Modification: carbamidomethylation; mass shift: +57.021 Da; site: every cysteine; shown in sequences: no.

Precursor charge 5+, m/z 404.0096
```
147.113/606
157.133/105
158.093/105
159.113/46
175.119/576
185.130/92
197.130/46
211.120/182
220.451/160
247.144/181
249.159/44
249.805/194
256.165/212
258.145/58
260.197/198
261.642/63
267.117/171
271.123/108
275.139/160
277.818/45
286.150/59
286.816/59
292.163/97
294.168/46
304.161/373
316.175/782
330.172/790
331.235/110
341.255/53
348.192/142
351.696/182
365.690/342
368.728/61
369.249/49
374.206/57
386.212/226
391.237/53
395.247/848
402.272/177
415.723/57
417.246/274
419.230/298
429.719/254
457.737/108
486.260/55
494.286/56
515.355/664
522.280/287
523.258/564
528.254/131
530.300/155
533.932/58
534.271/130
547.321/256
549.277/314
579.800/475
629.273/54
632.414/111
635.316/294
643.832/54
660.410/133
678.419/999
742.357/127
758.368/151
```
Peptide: HRVEHAQIMRPEDIER
Conf.: 0.99
Calculated monoisotopic mass: 2015.0119 Da; Error: -0.2 ppm; Taxon: Myxococcus xanthus; Observed mass: 2015.012 Da
Labelled peaks: 158.093 -> y1-NH3, 175.119 -> y1, 220.451 -> b5(3+), 261.642 -> b4(2+), 286.150 -> y2-H2O, 286.816 -> b7(3+), 294.168 -> b2, 304.161 -> y2, 330.172 -> b5(2+), 365.690 -> b6(2+), 417.246 -> y3, 429.719 -> b7(2+), 457.737 -> y7(2+), 486.260 -> b8(2+), 494.286 -> a4, 522.280 -> b4, 523.258 -> y8(2+), 533.932 -> b13(3+), 579.800 -> y9(2+), 635.316 -> y10-NH3(2+), 643.832 -> y10(2+), 758.368 -> y6

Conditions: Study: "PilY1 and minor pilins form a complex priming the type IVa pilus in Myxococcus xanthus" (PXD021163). Material from Myxococcus xanthus DK 1622 was analysed. Conditions of this sample: strain: DK1622 derivative. Protease: trypsin. Mass spectrometer used: Q Exactive.